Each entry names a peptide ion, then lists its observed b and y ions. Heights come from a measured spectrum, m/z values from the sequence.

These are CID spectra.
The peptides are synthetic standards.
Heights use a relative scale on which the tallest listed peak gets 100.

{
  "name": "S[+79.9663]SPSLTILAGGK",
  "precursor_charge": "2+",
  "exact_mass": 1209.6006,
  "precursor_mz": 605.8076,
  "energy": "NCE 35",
  "peakList": [[204.134,3,"y2"],[255.038,6,"b2"],[261.156,15,"y3"],[279.684,1,"y6 2+"],[330.208,2,"y7 2+"],[332.193,16,"y4"],[430.266,1,"y9 2+"],[439.122,3,"b4"],[445.277,22,"y5"],[478.792,100,"y10 2+"],[522.308,3,"y11 2+"],[552.207,12,"b5"],[558.361,29,"y6"],[653.254,4,"b6"],[659.409,43,"y7"],[766.338,2,"b7"],[772.493,7,"y8"],[859.525,20,"y9"],[879.422,5,"b8"],[950.459,4,"b9"],[956.578,22,"y10"],[1007.481,1,"b10"],[1064.502,3,"b11"]]
}

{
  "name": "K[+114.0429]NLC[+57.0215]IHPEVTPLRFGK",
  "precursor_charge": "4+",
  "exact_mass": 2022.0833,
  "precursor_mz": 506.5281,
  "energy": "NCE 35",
  "peakList": [[326.504,5,"b7 3+"],[351.203,5,"y3"],[357.188,6,"b2"],[359.224,23,"y6 2+"],[369.519,4,"b8 3+"],[372.197,1,"b5 2+"],[381.889,66,"y10 3+"],[409.748,6,"y7 2+"],[427.575,15,"y11 3+"],[436.224,2,"b10 3+"],[440.727,21,"b6 2+"],[459.282,7,"y8 2+"],[465.270,8,"y12 3+"],[468.575,2,"b11 3+"],[470.272,5,"b3"],[489.253,5,"b7 2+"],[518.613,21,"y13 3+"],[523.803,8,"y9 2+"],[553.774,12,"b8 2+"],[556.308,100,"y14 3+"],[558.303,4,"b13 3+"],[572.330,74,"y10 2+"],[594.322,39,"y15 3+"],[603.308,25,"b9 2+"],[607.326,2,"b14 3+"],[620.388,9,"y5"],[626.333,24,"b15 3+"],[630.303,3,"b4"],[640.859,11,"y11 2+"],[653.832,9,"b10 2+"],[697.401,15,"y12 2+"],[702.359,3,"b11 2+"],[717.441,30,"y6"],[743.387,10,"b5"],[777.417,21,"y13 2+"],[818.488,6,"y7"],[833.958,2,"y14 2+"],[880.446,9,"b6"],[890.980,10,"y15 2+"],[917.557,5,"y8"],[1143.652,2,"y10"]]
}

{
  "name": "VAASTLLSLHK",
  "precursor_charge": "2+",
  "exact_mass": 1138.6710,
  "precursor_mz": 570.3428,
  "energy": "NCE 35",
  "peakList": [[171.113,10,"b2"],[242.150,19,"b3"],[284.172,18,"y2"],[329.182,5,"b4"],[355.732,8,"y6 2+"],[397.256,19,"y3"],[406.255,4,"y7 2+"],[430.230,5,"b5"],[449.771,18,"y8 2+"],[484.288,86,"y4"],[485.290,100,"y9 2+"],[497.290,3,"b10 2+"],[520.809,38,"y10 2+"],[543.314,23,"b6"],[597.372,61,"y5"],[656.398,14,"b7"],[710.456,53,"y6"],[743.430,3,"b8"],[811.504,45,"y7"],[856.514,3,"b9"],[898.536,49,"y8"],[969.573,57,"y9"],[993.573,40,"b10"],[1040.610,5,"y10"]]
}

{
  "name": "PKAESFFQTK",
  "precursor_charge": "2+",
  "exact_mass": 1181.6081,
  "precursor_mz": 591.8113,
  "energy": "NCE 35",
  "peakList": [[226.155,24,"b2"],[248.160,5,"y2"],[297.192,8,"b3"],[376.219,3,"y3"],[426.235,9,"b4"],[443.719,2,"y7 2+"],[468.235,1,"b8 2+"],[479.237,1,"y8 2+"],[513.267,5,"b5"],[518.759,2,"b9 2+"],[523.287,10,"y4"],[543.285,56,"y9 2+"],[660.335,8,"b6"],[670.356,10,"y5"],[757.388,30,"y6"],[807.404,6,"b7"],[886.430,26,"y7"],[935.462,10,"b8"],[957.468,100,"y8"],[1036.510,8,"b9"],[1085.563,3,"y9"]]
}

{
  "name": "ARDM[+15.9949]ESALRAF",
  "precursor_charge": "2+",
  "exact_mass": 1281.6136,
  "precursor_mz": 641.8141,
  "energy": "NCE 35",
  "peakList": [[343.172,60,"b3"],[523.756,100,"b9 2+"],[559.275,60,"b10 2+"],[619.250,40,"b5"],[664.378,80,"y6"],[777.320,20,"b7"],[940.456,40,"y8"]]
}

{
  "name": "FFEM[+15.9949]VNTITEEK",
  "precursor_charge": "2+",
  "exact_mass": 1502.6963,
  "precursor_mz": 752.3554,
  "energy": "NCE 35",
  "peakList": [[276.155,12,"y2"],[295.144,15,"b2"],[360.692,1,"y6 2+"],[405.198,11,"y3"],[424.187,14,"b3"],[506.246,74,"y4"],[540.766,2,"y9 2+"],[571.222,22,"b4"],[605.287,34,"y10 2+"],[619.330,18,"y5"],[670.291,40,"b5"],[720.377,61,"y6"],[784.333,10,"b6"],[834.420,100,"y7"],[885.381,8,"b7"],[933.489,42,"y8"],[998.465,17,"b8"],[1080.524,40,"y9"],[1099.513,6,"b9"],[1209.567,49,"y10"],[1228.555,5,"b10"],[1357.598,8,"b11"]]
}